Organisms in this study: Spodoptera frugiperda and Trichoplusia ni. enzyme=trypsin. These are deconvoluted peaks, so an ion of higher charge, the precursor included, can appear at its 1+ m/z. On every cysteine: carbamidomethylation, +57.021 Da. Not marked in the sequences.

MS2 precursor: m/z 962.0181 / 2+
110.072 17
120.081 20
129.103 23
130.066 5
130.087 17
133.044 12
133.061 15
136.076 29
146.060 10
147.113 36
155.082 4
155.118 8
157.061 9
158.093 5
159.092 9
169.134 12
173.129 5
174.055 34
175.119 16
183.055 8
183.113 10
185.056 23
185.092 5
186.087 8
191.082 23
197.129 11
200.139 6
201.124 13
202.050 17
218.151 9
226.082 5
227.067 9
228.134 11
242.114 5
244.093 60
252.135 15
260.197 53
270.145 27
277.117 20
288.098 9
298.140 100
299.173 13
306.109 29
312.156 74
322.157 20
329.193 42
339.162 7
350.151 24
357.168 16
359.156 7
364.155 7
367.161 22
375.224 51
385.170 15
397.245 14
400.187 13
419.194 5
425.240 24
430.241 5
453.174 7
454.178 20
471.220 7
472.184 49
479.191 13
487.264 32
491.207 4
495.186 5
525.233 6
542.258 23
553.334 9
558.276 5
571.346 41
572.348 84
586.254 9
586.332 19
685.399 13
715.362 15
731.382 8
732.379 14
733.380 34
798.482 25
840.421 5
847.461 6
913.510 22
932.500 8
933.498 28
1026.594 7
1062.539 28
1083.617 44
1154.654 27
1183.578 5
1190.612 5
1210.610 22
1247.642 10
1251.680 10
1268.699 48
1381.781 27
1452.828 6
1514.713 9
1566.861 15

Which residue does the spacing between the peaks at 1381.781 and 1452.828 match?
Gap 71.047: alanine (A), residue mass 71.037.

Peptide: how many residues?
19 residues in total.

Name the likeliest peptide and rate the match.
DQINALNAGIDIVVGTPGR - very strong, 99%

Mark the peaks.
158.093 = y1-NH3 | 175.119 = y1 | 226.082 = b2-H2O | 227.067 = b2-NH3 | 244.093 = b2 | 299.173 = int INA | 329.193 = y3 | 430.241 = y4 | 471.220 = b4 | 487.264 = y5 | 525.233 = b5-NH3 | 542.258 = b5 | 586.332 = y6 | 685.399 = y7 | 798.482 = y8 | 840.421 = b8 | 913.510 = y9 | 1026.594 = y10 | 1083.617 = y11 | 1154.654 = y12 | 1251.680 = y13-NH3 | 1268.699 = y13 | 1381.781 = y14 | 1452.828 = y15 | 1566.861 = y16

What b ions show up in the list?
b2, b4, b5 and b8.

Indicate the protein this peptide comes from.
ATP-dependent RNA helicase (SFRICE_006635, A0A2H1W1Y1, Spodoptera frugiperda), residues 327 to 345 (other genes whose proteins hold it: 1).

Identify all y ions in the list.
y1, y3, y4, y5, y6, y7, y8, y9, y10, y11, y12, y13, y14, y15 and y16.